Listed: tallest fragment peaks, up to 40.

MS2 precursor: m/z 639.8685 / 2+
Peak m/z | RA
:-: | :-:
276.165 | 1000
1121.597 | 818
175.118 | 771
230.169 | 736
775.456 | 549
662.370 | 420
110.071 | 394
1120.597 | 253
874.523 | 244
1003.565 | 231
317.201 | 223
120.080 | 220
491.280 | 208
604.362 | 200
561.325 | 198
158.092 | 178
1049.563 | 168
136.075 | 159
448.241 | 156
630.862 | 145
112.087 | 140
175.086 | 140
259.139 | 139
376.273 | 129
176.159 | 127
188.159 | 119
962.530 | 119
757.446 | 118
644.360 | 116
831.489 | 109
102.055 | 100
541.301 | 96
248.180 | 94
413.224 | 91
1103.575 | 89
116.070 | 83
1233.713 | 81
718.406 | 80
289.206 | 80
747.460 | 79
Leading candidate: (+229.16)-SMLTLVETR (almost certain)
Mass error: +0.7 ppm
Intensity explained: 63%
Bond coverage: 8 of 8
Protein match: Fucolectin tachylectin-4 pentraxin-1 domain-containing protein (NEMVEDRAFT_v1g239599, A7RNJ3)
Residues whose order the peaks leave open: none
Labelled peaks: 175.118 (y1 +R), 276.165 (y2 +T), 718.406 (y6), 831.489 (y7 +L), 962.530 (y8 +M), 317.201 (b1 +(+229.16)-S), 448.241 (b2 +M), 561.325 (b3 +L), 662.370 (b4 +T), 775.456 (b5 +L), 874.523 (b6 +V), 1003.565 (b7 +E), 158.092 (y1-NH3), 259.139 (y2-NH3), 644.360 (b4-H2O), 757.446 (b5-H2O), 289.206 (a1), 747.460 (a5), 630.862 (prec-H2O^2), 102.055 (Imm-E), 112.087 (Imm-R-NH3), 230.169 (whole tag)

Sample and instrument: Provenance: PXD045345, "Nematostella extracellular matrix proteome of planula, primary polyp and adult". The sample under study is from Nematostella vectensis. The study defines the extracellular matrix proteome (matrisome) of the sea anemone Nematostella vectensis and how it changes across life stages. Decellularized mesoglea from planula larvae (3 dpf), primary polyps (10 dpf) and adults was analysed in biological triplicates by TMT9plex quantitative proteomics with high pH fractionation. Sample conditions: material: decellularized mesoglea (extracellular matrix). The proteins were cleaved with trypsin. Analysis was carried out on Q Exactive.